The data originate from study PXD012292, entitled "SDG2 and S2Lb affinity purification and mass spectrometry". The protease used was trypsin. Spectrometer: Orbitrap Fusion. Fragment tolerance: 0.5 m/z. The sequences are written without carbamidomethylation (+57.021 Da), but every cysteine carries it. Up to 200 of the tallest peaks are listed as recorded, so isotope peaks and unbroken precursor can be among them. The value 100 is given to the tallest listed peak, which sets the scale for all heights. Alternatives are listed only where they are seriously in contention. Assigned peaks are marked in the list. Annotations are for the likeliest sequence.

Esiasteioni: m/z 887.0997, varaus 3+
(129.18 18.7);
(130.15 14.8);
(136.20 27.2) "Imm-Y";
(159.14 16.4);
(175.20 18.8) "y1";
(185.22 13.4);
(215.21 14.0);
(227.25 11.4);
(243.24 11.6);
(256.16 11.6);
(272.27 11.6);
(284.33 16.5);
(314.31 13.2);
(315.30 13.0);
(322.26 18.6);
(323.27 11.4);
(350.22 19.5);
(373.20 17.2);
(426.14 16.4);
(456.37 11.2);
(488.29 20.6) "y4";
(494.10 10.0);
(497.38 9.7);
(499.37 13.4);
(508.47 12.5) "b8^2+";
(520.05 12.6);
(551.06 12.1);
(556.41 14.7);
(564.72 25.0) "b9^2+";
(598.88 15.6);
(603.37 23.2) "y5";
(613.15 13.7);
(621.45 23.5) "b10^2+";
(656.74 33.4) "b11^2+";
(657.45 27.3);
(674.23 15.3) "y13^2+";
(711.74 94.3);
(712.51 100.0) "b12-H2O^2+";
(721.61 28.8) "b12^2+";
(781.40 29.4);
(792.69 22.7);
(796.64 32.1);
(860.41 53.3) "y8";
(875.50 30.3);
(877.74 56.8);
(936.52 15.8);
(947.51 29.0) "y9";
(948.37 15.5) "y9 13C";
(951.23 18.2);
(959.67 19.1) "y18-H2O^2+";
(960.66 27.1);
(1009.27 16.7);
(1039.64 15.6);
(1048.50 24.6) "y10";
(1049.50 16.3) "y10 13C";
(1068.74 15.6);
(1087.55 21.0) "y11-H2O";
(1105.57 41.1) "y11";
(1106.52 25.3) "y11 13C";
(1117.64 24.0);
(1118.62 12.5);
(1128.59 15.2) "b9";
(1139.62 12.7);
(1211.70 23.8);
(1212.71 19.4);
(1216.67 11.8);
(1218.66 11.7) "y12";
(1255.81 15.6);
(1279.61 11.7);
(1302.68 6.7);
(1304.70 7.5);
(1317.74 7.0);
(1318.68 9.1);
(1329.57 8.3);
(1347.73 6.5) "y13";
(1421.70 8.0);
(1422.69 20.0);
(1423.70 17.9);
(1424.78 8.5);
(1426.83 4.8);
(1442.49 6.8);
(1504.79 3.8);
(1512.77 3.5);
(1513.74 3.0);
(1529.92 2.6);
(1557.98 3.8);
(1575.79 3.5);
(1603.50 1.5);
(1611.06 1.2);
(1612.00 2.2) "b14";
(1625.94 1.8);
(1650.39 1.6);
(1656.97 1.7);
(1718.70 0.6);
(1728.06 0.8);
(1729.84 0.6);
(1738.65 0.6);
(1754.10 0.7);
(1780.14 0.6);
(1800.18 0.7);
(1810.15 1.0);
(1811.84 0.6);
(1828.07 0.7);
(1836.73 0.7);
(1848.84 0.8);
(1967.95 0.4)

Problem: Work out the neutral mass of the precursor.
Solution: 2658.277 Da, the result of (m/z minus 1.00728) times 3.

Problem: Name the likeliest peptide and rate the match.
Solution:
1. QPDHVM(ox)QYLLAELGTSGSLDGQQR (confidence 99%)

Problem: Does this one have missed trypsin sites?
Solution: Zero.

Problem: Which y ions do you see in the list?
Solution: y1, y4, y5, y8, y9, y10, y11, y12 and y13.

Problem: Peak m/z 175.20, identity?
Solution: You are looking at y1 at m/z 175.20, which corresponds to the last residue (R), charge 1+.

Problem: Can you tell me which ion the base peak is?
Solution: m/z 712.51: b12-H2O^2+, the first 12 residues (QPDHVMQYLLAE), charge 2+ after loss of water.